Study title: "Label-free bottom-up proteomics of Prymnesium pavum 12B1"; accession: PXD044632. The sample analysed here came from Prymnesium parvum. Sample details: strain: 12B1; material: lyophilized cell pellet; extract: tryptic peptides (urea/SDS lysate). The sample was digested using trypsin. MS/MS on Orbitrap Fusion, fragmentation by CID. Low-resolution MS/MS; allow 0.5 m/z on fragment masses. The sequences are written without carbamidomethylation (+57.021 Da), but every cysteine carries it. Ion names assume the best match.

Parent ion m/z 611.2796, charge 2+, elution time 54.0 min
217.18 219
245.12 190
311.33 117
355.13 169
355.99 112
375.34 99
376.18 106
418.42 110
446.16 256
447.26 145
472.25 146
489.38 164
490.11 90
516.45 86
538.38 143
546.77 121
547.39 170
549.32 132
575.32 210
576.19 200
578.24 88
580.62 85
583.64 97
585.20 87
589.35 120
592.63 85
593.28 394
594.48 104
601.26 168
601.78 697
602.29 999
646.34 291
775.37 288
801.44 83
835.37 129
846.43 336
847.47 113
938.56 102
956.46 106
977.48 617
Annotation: [(217.18, "a2+"), (245.12, "b2+"), (375.34, "y3+"), (376.18, "b3+"), (446.16, "y4+"), (447.26, "b4+"), (489.38, "y9++"), (575.32, "y5+"), (602.29, "p-H2O++"), (646.34, "y6+"), (775.37, "y7+"), (846.43, "y8+"), (977.48, "y9+")]
Peptide: LMMAEAEAAER
Assignment confidence: 99%
Close rivals: none
Modifications: none
Chemical formula: C49H84N14O18S2
Monoisotopic mass: 1220.5529 Da
Matched intensity: 49%
Bonds covered: 7 of 10
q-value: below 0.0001
Organism: Prymnesium parvum
Order taken from the database: L1-M2, A9-R11